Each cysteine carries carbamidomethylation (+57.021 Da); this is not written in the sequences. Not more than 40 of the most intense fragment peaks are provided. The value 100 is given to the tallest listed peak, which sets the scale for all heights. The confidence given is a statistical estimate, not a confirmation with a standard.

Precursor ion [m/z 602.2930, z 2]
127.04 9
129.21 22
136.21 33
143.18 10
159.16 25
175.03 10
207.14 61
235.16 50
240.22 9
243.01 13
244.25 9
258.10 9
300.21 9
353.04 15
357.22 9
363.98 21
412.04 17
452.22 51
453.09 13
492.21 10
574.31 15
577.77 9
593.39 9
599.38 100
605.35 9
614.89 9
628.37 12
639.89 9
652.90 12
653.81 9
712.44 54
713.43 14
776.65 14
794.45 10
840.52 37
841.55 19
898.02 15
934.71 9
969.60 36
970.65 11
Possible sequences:
1. AYEQIFGGYR: confident, 99%
PTMs: none; Formula: C56H78N14O16; Share of listed intensity explained: 64%; Backbone bonds with an ion: 6 of 9; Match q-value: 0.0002; Order not shown by the fragments: A1-Y2, G7-Y9
Peaks accounted for: 175.03 is y1 +R; 452.22 is y4 +GGY; 599.38 is y5 +F; 300.21 is y5++; 712.44 is y6 +I; 840.52 is y7 +Q; 969.60 is y8 +E; 235.16 is b2 +AY; 492.21 is b4 +EQ; 605.35 is b5 +I; 207.14 is a2; 593.39 is p-H2O++; 136.21 is immonium Y; 453.09 is y4 isotope; 713.43 is y6 isotope; 841.55 is y7 isotope; 970.65 is y8 isotope

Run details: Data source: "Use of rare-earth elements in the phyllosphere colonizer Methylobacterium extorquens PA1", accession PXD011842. Material from Methylorubrum extorquens PA1 was analysed. Recorded for this sample: strain: PA1; material: bacterial cells. The peptides come from proteins digested with trypsin. Instrument used: Orbitrap Fusion. Fragmentation used: HCD. Fragment masses are of low resolution, good to about 0.5 m/z.